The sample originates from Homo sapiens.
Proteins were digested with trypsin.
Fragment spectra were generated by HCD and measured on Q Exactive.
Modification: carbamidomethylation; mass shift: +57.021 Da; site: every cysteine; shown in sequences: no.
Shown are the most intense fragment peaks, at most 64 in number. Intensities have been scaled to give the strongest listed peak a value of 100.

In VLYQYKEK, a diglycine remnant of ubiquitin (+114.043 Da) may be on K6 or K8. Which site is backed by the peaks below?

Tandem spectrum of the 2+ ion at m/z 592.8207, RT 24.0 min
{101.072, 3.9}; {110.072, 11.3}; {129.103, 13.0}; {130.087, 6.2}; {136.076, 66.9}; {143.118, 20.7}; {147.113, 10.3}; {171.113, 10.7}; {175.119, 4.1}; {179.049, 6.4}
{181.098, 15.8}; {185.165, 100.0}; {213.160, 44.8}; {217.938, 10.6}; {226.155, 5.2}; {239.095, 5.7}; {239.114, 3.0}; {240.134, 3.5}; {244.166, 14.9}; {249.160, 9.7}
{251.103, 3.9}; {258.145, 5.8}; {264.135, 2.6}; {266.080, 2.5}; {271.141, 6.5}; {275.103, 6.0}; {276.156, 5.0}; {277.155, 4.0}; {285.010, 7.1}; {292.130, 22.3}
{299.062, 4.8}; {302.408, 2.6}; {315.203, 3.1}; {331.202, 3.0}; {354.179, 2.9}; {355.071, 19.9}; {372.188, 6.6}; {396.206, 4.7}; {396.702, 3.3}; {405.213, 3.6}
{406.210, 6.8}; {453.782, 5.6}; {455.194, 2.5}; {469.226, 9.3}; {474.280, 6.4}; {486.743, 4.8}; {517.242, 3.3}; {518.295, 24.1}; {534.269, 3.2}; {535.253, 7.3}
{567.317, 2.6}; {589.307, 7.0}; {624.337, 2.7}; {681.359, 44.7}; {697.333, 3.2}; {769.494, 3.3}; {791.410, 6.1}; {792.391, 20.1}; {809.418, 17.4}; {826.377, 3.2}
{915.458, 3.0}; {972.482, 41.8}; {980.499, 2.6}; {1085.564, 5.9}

site: K6 | peptide: VLYQYK[GG]EK. y1 at 147.113 and y2 at 276.156 can be matched with the modification on K6, but not with it on K8.

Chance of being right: 0.99
Fragment assignments: 101.072 = Imm-Q, 129.103 = y1-H2O, 130.087 = y1-NH3, 136.076 = Imm-Y, 147.113 = y1, 185.165 = a2, 213.160 = b2, 249.160 = LY-CO internal, 258.145 = y2-H2O, 264.135 = YQ-CO internal, 276.156 = y2, 277.155 = LY internal, 292.130 = YQ internal, 354.179 = K[GG]E-H2O internal, 372.188 = K[GG]E internal, 396.206 = y5-H2O^2, 396.702 = y5-NH3^2, 405.213 = y5^2, 406.210 = YK[GG] internal, 455.194 = YQY internal, 486.743 = y6^2, 517.242 = YK[GG]E-H2O internal, 518.295 = y3, 534.269 = QYK[GG] internal, 535.253 = YK[GG]E internal, 681.359 = y4, 697.333 = YQYK[GG] internal, 791.410 = y5-H2O, 792.391 = y5-NH3, 809.418 = y5, 972.482 = y6, 1085.564 = y7